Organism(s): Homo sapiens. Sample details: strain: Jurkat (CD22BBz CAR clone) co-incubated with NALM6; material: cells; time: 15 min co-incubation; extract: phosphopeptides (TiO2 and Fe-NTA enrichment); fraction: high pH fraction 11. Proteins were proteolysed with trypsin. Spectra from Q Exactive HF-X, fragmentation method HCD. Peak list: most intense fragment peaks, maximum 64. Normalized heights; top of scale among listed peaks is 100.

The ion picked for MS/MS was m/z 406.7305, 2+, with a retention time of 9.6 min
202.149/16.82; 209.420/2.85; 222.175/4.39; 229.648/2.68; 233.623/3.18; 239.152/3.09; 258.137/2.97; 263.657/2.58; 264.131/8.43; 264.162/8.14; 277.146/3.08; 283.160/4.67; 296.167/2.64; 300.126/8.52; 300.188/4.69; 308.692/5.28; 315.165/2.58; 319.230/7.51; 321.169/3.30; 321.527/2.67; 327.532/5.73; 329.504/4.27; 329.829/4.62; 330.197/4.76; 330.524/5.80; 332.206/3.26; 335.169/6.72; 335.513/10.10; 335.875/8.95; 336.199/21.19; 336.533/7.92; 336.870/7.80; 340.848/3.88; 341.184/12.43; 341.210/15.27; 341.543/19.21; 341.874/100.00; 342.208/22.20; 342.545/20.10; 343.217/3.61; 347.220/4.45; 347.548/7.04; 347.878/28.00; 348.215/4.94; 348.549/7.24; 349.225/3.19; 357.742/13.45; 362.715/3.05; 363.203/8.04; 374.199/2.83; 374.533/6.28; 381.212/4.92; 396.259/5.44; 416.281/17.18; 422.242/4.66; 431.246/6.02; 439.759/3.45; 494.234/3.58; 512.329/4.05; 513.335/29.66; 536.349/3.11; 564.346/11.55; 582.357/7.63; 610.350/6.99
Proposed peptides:
1) K(+4.03)S(+79.97)PPPAK(+4.03) (near certain)
Modified residues: a SILAC label on K1, phosphorylation on S2 and a SILAC label on K7; Chemical formula: C33H50[2H]8N9O12P; Calculated mass: 811.4445 Da; Precursor mass error: +2.4 ppm; Protein match: NAD-dependent protein deacetylase sirtuin-2 (SIRT2, Q8IXJ6); Residues: 371-377; Order not shown by the fragments: K1-S2, A6-K7
Explained peaks:
* 513.34 = y5
* 416.28 = y4
* 202.15 = b2-H3PO4
* 357.74 = prec-H3PO4^2
* 564.35 = b6-H3PO4
* 300.13 = b2
* 363.20 = int. PPPA
* 582.36 = y6-H3PO4
* 319.23 = y3
* 396.26 = b4-H3PO4
* 222.18 = y2
* 494.23 = b4